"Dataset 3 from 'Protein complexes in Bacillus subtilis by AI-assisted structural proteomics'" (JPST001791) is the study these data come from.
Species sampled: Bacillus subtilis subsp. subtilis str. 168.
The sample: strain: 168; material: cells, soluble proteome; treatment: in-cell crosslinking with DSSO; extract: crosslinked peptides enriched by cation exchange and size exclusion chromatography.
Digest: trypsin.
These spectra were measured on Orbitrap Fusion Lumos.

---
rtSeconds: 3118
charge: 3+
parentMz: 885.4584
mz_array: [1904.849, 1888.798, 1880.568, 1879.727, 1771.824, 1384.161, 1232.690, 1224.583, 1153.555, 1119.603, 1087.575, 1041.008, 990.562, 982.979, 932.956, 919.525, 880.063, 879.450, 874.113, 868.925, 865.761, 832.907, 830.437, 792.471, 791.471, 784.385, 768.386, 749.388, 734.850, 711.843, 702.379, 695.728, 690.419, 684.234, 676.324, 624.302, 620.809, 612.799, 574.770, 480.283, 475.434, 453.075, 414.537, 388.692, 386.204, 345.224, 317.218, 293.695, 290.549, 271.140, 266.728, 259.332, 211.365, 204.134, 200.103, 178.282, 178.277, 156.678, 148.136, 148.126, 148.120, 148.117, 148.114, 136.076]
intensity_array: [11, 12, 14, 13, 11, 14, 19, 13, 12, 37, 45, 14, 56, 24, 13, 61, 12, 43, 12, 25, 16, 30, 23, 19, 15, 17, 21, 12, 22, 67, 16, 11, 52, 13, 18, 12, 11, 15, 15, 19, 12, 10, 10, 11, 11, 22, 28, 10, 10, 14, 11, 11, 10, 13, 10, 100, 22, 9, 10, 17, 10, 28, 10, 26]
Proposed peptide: IRNSNASM(ox)VYAQAIEAGATPLYLGK
Certainty: 0.90
Modifications: oxidation on M8
Calculated monoisotopic mass: 2653.3534 Da
Explained intensity: 42%
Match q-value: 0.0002
Protein match: Molybdopterin molybdenumtransferase (moeA, O31703)
Protein positions: 209-233
Species: Bacillus subtilis
Order taken from the database: I1-Q12, G17-A18, P20-L21, G24-K25
Annotation: 204.134 is y2, 317.218 is y3, 480.283 is y4, 690.419 is y6, 791.471 is y7, 919.525 is y9, 990.562 is y10, 1119.603 is y11, 1232.690 is y12, 676.324 is b12++, 711.843 is b13++, 768.386 is b14++, 832.907 is b15++, 982.979 is b19++, 879.450 is prec-H2O+++, 200.103 is int(AQ), 271.140 is int(AQA), 136.076 is immonium Y